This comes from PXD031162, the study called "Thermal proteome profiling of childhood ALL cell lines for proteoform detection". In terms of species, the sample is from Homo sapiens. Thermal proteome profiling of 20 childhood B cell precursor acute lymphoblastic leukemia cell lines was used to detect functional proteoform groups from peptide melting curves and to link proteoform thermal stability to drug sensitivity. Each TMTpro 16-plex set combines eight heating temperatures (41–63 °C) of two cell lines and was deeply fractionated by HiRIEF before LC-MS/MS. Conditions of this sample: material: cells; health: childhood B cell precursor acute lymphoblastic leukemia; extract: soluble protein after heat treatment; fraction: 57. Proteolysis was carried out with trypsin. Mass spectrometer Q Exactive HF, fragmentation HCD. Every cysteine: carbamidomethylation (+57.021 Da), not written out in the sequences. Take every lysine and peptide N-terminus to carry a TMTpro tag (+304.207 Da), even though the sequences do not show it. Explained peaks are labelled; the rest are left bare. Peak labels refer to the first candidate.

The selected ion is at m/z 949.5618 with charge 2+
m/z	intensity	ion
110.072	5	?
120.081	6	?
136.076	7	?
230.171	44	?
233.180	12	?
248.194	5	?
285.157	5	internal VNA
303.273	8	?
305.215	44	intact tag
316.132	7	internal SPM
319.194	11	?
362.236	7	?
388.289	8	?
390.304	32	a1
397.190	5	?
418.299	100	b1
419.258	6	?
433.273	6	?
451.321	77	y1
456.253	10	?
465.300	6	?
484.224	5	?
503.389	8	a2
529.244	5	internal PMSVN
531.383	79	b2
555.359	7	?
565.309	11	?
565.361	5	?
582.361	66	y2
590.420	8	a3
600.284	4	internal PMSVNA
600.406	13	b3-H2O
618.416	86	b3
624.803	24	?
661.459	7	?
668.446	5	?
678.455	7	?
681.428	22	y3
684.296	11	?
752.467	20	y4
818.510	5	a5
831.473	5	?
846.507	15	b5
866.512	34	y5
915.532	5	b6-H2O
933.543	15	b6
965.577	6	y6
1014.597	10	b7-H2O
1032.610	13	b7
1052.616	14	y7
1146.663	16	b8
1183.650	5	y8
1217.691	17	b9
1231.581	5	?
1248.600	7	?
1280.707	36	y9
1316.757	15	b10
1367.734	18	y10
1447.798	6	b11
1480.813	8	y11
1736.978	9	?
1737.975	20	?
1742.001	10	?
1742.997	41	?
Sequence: LLSPMSVNAVMK
Assignment confidence: almost certain
Lower-ranked matches: nothing close
Molecular formula: C72[13C]14H150N16[15N]4O22S2; Monoisotopic mass: 1897.1026 Da; Error: +3.4 ppm; Intensity explained: 72%; Bond coverage: 11 of 11; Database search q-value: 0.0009; Species: Homo sapiens; Neutral mass: 1897.109 Da; Termini: one end was not made by the enzyme; Order not fixed by the main ion series: none